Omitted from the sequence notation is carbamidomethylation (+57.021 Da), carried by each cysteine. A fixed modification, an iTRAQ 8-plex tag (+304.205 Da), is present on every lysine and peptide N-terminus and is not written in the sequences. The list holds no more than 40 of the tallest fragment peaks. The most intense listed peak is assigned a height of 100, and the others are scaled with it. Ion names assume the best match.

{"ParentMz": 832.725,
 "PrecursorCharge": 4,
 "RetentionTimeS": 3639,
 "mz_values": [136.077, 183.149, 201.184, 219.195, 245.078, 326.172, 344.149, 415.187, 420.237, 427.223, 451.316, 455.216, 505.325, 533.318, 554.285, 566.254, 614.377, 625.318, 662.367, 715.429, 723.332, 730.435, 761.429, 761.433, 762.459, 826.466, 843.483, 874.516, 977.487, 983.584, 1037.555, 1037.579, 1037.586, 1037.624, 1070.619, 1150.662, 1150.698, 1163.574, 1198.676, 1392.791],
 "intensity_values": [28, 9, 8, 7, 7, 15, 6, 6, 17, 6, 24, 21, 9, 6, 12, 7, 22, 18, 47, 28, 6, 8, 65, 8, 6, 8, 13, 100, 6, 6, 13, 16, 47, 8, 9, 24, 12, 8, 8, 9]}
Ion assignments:
136.077 → Y immonium
245.078 → int DE
326.172 → int PID
420.237 → b1
451.316 → y1
455.216 → int EPID
505.325 → a2
533.318 → b2
614.377 → y2
625.318 → int PIDEVA
662.367 → b3
715.429 → y3
761.433 → b4
826.466 → y4-17
843.483 → y4
874.516 → b5
1037.579 → b6
1070.619 → y6
1150.662 → b7
1198.676 → y7
1392.791 → b9
Call: DIEVLYLIEPIDEVAIQNLQTYK - high
Modified residues: only the fixed ones
Elemental formula: C139[13C]14H247N33[15N]2O46
Monoisotopic mass: 3326.8475 Da
Explained intensity: 64%
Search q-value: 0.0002
Neutral mass: 3326.871 Da
Residues the ladder does not order: I8-E9, P10-I16, N18-L19

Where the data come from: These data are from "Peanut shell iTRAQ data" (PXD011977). Sample organism: Arachis hypogaea. Sample conditions: run type: fraction series; material: shell; extract: high-pH reversed-phase peptide fraction; itraq channels: mixed treatment conditions. Proteins were subjected to digestion with trypsin. Mass spectrometer used: TripleTOF 5600.